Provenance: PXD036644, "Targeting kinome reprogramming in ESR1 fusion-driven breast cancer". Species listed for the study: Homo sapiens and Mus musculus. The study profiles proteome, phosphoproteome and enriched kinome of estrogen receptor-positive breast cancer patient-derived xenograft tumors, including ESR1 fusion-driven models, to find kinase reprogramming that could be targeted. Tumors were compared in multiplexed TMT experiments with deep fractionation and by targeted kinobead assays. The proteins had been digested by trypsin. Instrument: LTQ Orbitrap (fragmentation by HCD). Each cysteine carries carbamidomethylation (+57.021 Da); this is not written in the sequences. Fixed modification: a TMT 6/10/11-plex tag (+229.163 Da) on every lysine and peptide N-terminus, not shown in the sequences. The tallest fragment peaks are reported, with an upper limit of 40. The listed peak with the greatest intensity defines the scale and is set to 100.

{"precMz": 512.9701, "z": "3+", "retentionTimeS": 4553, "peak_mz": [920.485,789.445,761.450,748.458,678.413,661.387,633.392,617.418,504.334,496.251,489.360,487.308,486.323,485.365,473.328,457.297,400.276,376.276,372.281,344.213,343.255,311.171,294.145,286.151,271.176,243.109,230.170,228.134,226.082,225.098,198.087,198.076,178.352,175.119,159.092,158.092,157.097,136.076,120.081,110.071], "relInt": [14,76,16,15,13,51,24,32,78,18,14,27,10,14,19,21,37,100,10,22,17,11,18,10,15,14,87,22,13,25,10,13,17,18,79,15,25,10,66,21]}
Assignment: NLGFQMLQK (confidence 99%)
Mods: only the fixed ones
Precursor error: -1.0 ppm
Bond coverage: 7 of 8
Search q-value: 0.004
Peak annotations: {"120.081": "F immonium", "230.170": "tag ion", "344.213": "b1", "376.276": "y1", "457.297": "b2", "486.323": "a3", "487.308": "y2-NH3", "504.334": "y2", "617.418": "y3", "633.392": "a4", "661.387": "b4", "748.458": "y4", "761.450": "a5", "789.445": "b5", "920.485": "b6"}